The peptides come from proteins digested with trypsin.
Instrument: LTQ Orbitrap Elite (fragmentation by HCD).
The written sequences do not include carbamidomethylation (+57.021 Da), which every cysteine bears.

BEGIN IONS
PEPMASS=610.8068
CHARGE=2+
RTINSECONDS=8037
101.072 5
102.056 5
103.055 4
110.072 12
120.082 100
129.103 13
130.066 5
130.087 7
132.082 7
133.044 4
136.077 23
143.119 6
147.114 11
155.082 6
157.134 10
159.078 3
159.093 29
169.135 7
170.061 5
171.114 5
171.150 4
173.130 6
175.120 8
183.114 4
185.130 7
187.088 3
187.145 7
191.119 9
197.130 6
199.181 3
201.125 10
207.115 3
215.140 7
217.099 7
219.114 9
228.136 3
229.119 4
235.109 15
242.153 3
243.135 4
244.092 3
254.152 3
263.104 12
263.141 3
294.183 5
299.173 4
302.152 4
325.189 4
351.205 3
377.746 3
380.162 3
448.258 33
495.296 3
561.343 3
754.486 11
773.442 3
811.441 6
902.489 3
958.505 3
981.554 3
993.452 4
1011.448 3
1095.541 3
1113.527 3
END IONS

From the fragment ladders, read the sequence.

Since the precursor at m/z 610.8068 has charge 2+, its neutral mass is 1219.599 Da.

y-ion ladder, read starting at the C-terminus, from H2O plus a proton (19.018):
y1 147.114: +128.096 = K
y2 294.183: +147.069 = F
y3 351.205: +57.022 = G
y4 448.258: +97.053 = P
y5 561.343: +113.085 = L/I
y7 811.441: +250.098 = a gap consistent with S + Y
y8 958.505: +147.064 = F
Subtract the last y ion from the whole peptide (MH+): 262.10 = a gap consistent with D + F

That gives {262.10}F{250.098}LPGFK; these steps do not settle the rest. L = Leu or Ile.

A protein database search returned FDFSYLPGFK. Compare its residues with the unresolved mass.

262.10 = FD (calculated 262.095)
250.098 = SY (calculated 250.095)
The peptide's calculated mass is 1219.591 Da.

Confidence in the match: 0.99
Labelled peaks:
147.114	y1
294.183	y2
351.205	y3
448.258	y4
561.343	y5
811.441	y7
958.505	y8
263.104	b2
129.103	y1-H2O
130.087	y1-NH3
235.109	a2
155.082	int PG
302.152	int PGF
120.082	immonium F
136.077	immonium Y